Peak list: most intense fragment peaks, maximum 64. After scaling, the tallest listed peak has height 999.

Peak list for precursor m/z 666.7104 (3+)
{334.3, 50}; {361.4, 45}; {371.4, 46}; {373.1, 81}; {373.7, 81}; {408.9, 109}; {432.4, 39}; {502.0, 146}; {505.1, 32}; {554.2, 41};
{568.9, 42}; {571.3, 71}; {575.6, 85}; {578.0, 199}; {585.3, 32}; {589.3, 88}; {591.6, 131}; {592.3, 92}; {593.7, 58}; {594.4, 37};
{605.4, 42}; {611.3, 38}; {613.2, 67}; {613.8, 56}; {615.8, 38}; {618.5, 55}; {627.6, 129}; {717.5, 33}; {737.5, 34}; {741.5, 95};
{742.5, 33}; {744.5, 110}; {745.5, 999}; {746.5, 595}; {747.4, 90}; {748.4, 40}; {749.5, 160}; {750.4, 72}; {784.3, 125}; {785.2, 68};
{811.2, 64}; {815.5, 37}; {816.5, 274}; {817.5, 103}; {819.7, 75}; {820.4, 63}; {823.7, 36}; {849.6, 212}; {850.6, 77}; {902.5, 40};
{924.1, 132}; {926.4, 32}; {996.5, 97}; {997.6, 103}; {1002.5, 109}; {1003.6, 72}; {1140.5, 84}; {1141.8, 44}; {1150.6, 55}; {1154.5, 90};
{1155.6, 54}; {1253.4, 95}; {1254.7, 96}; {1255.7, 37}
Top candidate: K(+4)EDLVFIFWAPESAPLK(+4)
P(correct): 0.99
Calculated mass: 1997.1114 Da; Precursor error: -1.0 ppm; Matched intensity: 55%; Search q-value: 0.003; Precursor neutral mass: 1997.109 Da
Assigned peaks:
| m/z | ion |
|---|---|
| 745.5 | y7 |
| 746.5 | y7 iso1 |
| 816.5 | y8 |
| 849.6 | b7 |
| 502.0 | y9++ |
| 591.6 | b9++ |
| 627.6 | b10++ |
| 784.3 | b13++ |
| 1002.5 | y9 |
| 408.9 | y8++ |
| 817.5 | y8 iso1 |
| 996.5 | b8 |
| 589.3 | b5 |
| 575.6 | y10++ |
| 850.6 | b7 iso1 |
| 819.7 | b14++ |
| 1003.6 | y9 iso1 |
| 571.3 | b5-H2O |
| 361.4 | y3 |
| 432.4 | y4 |

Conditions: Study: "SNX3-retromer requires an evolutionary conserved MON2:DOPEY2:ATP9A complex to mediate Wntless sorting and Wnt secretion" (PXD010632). The sample comes from Homo sapiens. The protease used was trypsin. Instrument: LTQ Orbitrap Velos; fragmentation: CID. Low-resolution MS/MS; allow 0.5 m/z on fragment masses.